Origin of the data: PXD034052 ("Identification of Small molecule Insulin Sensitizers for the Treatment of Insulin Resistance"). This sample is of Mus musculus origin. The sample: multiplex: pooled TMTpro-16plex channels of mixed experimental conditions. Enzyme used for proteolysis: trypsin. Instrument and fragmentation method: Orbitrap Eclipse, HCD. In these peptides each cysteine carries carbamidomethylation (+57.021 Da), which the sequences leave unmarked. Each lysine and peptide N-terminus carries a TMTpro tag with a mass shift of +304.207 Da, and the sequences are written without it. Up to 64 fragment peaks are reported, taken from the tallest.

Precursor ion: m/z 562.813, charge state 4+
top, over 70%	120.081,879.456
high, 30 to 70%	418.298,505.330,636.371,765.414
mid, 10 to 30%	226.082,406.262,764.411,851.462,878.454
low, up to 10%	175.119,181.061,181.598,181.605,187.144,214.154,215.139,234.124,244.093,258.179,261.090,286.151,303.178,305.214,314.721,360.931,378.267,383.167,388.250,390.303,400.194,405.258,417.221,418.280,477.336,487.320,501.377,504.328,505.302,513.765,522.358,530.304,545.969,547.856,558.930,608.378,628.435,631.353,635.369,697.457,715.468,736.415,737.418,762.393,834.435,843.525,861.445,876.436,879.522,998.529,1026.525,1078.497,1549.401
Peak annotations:
175.12  y1+
303.18  y2+
417.22  y3+
530.30  y4+
631.35  y5+
762.39  y6+
876.44  y7+
1078.50  y9+
418.30  b1+
628.44  b3+
715.47  b4+
843.53  b5+
286.15  y2-NH3+
400.19  y3-NH3+
697.46  b4-H2O+
390.30  a1+
305.21  cleaved tag
Candidate sequences:
- IPLSQLLTSDNMTINQR, 0.90
Mods: only the fixed ones | Calculated mass: 2247.2218 Da | Share of listed intensity explained: 16% | Bond coverage: 12 of 16 | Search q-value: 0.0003 | From protein: Extended synaptotagmin-2 (Esyt2, Q3TZZ7) | Residues: 542-558 | Neutral mass: 2247.223 Da | Order not fixed by the main ion series: P2-L3, L6-T8, S9-D10